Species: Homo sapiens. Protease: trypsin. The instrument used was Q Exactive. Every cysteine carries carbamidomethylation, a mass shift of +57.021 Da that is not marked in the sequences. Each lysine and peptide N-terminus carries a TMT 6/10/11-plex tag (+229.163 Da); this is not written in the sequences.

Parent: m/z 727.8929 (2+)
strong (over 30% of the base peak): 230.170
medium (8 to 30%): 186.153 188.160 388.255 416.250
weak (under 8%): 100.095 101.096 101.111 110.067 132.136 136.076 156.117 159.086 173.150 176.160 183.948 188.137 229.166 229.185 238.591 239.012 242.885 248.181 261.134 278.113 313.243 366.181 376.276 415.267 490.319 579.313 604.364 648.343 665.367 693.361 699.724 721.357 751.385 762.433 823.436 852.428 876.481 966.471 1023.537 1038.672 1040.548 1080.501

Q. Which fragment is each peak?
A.
- 376.276: y1 +K
- 490.319: y2 +N
- 604.364: y3 +N
- 762.433: y5 +GT
- 876.481: y6 +N
- 416.250: b1 +W
- 579.313: b2 +Y
- 693.361: b3 +N
- 388.255: a1
- 665.367: a3
- 136.076: imm Y
- 230.170: tag ion

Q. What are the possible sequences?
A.
* WYNGTNNK	99%

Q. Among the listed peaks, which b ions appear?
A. b1, b2 and b3.

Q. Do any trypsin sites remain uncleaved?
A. Zero missed sites.

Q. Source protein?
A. Aspartate aminotransferase, cytoplasmic (GOT1, P17174), residues 123 to 130.